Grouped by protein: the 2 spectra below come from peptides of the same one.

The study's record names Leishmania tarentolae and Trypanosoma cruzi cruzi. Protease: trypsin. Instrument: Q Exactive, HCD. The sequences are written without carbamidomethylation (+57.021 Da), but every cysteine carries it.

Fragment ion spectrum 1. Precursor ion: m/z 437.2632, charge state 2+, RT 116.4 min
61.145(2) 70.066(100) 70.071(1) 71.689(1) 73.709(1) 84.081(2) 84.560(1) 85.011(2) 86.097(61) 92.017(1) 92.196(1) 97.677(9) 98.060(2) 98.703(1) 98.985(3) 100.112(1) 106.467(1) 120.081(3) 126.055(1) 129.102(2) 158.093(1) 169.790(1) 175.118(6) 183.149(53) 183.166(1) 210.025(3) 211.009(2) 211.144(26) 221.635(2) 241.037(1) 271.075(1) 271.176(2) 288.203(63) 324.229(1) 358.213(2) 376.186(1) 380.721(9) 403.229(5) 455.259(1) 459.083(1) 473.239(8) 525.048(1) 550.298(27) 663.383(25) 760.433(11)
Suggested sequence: LPLFDLR [99%]
Annotated peaks: 70.066: imm. P, 288.203: y2, 86.097: imm. L/I, 183.149: a2, 550.298: y4, 211.144: b2, 663.383: y5, 760.433: y6, 380.721: y6^2, 473.239: PLFD internal, 175.118: y1, 403.229: y3, 120.081: imm. F, 358.213: PLF internal, 271.176: y2-17, 376.186: LFD internal, 158.093: y1-17, 324.229: b3

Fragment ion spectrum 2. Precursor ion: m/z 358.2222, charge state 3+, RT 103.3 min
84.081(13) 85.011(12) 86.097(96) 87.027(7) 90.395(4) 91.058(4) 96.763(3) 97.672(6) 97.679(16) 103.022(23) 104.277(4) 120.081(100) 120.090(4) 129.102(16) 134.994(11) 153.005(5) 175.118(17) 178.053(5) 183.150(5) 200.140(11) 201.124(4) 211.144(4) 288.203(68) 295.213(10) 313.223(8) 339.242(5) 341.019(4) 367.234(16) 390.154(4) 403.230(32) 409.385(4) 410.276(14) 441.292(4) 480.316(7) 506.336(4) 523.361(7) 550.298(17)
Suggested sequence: AKLPLFDLR [99%]
Annotated peaks: 120.081: imm. F, 86.097: imm. L/I, 288.203: y2, 403.230: y3, 175.118: y1, 550.298: y4, 410.276: b4, 84.081: imm. K-17, 200.140: b2, 295.213: b3-18, 313.223: b3, 523.361: b5, 183.150: LP-28 internal, 339.242: KLP internal, 506.336: b5-17, 211.144: LP internal

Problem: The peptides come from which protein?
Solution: Uncharacterized protein (LtaPh_2501300, A0A640KIQ6, Leishmania tarentolae).

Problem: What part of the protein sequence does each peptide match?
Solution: AKLPLFDLR (449-457), LPLFDLR (451-457).

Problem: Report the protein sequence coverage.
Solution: Coverage: 9 of 473 residues, 2%.